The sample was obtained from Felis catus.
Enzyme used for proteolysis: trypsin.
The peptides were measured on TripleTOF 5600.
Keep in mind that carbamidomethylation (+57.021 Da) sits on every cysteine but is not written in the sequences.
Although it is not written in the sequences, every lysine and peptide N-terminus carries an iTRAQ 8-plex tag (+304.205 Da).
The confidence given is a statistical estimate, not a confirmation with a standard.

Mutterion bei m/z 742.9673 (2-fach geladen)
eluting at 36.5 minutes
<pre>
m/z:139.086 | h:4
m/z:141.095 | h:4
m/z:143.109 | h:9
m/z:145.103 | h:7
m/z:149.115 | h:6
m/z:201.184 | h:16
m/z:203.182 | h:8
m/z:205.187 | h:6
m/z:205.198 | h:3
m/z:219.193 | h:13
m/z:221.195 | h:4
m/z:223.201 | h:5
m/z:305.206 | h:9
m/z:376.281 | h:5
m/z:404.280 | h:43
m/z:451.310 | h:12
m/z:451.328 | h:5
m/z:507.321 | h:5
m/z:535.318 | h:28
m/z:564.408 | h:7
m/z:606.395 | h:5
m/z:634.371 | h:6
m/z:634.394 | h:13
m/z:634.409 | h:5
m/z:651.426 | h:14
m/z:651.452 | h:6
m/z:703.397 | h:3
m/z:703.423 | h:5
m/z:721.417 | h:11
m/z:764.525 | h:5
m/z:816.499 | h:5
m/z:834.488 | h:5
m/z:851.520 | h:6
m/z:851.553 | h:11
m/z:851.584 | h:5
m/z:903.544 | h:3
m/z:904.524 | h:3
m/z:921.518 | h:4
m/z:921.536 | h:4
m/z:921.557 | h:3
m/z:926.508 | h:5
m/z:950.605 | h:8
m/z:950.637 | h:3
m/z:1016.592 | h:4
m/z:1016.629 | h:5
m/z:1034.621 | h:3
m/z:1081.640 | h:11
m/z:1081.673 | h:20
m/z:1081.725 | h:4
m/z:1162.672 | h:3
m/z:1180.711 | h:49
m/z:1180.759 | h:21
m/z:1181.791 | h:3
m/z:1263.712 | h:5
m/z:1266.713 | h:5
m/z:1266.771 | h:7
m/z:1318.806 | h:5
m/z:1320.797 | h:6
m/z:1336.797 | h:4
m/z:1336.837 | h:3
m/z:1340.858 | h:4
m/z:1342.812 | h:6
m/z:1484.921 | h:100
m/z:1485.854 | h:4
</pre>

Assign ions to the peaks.
451.310 y1 | 564.408 y2 | 651.426 y3 | 764.525 y4 | 851.553 y5 | 950.605 y6 | 1081.673 y7 | 404.280 b1 | 535.318 b2 | 634.394 b3 | 721.417 b4 | 921.536 b6 | 1034.621 b7 | 634.409 y3-NH3 | 703.423 b4-H2O | 816.499 b5-H2O | 903.544 b6-H2O | 1016.629 b7-H2O | 376.281 a1 | 507.321 a2 | 606.395 a3

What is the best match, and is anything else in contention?
VMVSISLK (99%)

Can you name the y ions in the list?
y1, y2, y3, y4, y5, y6 and y7.

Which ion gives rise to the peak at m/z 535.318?
mz=535.318; ion=b2; description=the first 2 residues (VM), charge 1+

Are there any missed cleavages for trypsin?
None.

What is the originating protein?
Arp2/3 complex 34 kDa subunit (ARPC2, A0ABI7YXA9), residues 55 to 62.